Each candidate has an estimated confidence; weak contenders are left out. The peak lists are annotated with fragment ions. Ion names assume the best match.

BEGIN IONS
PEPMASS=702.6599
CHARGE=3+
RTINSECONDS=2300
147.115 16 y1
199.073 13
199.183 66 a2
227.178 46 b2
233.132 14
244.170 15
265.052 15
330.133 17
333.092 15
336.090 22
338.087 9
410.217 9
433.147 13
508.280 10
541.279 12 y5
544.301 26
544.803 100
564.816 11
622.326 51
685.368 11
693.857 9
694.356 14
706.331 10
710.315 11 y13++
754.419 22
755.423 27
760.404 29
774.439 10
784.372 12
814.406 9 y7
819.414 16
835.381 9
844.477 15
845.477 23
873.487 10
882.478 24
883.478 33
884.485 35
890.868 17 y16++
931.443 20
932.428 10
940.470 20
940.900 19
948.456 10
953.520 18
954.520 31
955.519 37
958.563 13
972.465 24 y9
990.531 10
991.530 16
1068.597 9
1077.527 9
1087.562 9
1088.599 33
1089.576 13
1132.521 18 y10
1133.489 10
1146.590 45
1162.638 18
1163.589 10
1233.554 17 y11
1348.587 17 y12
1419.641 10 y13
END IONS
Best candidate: ILVDDMADTC(cam)GTIC(cam)HAADK
Probability correct: 0.90
Mods: carbamidomethylation on C10 and carbamidomethylation on C14; Bonds covered: 10 of 18; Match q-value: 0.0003; Precursor neutral mass: 2104.958 Da; Specificity: one end was not made by the enzyme; Residues the ladder does not order: D4-M6, G11-T12, I13-C14, H15-D18

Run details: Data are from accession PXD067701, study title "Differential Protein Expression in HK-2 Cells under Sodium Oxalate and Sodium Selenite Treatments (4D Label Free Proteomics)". The sample was sourced from Homo sapiens. Digested with trypsin. Fragmentation was carried out by HCD, with Q Exactive as the instrument.